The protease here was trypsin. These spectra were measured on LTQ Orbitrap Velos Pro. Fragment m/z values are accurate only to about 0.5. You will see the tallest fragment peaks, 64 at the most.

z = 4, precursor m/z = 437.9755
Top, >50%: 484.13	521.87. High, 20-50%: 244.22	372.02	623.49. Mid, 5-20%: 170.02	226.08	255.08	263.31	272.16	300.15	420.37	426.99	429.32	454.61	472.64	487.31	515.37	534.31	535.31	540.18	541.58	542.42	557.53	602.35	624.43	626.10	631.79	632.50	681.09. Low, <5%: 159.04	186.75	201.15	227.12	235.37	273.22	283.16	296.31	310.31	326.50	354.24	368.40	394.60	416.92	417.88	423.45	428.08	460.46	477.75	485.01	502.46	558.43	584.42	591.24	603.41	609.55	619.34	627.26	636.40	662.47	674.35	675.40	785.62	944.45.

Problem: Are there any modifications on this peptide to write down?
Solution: No, nothing to report.

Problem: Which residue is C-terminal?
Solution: Lysine (K).

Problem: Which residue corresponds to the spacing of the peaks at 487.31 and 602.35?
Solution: The peaks are 115.04 apart, matching aspartate (D) with residue mass 115.03.

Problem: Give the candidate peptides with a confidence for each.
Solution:
1. WLAQHPEVWDDKPK (prob. 0.99)

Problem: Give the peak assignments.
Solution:
* 244.22 = y2
* 487.31 = y4
* 602.35 = y5
* 557.53 = y9 2+
* 626.10 = y10 2+
* 484.13 = y12 3+
* 521.87 = y13 3+
* 300.15 = b2
* 636.40 = b5
* 631.79 = b10 2+
* 272.16 = a2
* 372.02 = y9 3+ or y3
* 603.41 = y5 M+1

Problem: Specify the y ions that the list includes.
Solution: y2, y4, y5, y9, y10, y12 and y13.

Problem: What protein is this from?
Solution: CDP-diacylglycerol--serine O-phosphatidyltransferase (pssA, P9WPG1), residues 242 to 255.